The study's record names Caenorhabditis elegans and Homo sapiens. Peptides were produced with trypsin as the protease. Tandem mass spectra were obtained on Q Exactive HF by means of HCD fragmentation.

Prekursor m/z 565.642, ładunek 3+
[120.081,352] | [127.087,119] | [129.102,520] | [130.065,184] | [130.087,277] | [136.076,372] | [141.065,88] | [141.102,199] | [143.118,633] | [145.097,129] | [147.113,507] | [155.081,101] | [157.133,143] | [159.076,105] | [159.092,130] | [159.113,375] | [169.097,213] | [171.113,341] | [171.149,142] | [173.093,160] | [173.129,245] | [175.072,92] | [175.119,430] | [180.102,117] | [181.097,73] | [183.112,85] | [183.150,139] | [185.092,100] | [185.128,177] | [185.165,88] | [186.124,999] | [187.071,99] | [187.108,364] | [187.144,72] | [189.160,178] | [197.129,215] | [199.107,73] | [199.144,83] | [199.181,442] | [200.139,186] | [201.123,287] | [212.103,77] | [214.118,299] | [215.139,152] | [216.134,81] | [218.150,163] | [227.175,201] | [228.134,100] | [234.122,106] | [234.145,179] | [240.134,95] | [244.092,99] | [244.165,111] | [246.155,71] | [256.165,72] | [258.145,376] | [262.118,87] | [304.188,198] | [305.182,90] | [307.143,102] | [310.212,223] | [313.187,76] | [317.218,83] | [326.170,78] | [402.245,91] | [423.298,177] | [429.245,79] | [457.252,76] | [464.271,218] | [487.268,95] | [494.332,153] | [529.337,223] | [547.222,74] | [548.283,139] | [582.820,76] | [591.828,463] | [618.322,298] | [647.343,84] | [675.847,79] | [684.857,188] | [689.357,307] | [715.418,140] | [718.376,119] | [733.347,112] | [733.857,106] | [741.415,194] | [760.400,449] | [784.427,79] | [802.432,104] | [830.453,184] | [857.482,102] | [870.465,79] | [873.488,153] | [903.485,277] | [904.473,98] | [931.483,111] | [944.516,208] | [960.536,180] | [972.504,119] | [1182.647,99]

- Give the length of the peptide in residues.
  Residues: 16.

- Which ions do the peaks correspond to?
  186.12 = a2, 129.10 = y1-18, 147.11 = y1, 591.83 = y11^2, 214.12 = b2, 201.12 = y4-17^2, 130.09 = y1-17, 684.86 = y13^2, 234.15 = y2, 972.50 = y9, 857.48 = y8, 1182.65 = y11, 305.18 = y3, 647.34 = y12-18^2, 216.13 = y2-18, 675.85 = y13-18^2, 429.25 = y8^2, 326.17 = PID internal, 582.82 = y11-18^2

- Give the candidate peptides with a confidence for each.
  1. NVIGEPIDERGPIASK (prob. 0.99)

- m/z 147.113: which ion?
  The ion observed at m/z 147.113 is y1. It represents the last residue (K), charge 1+.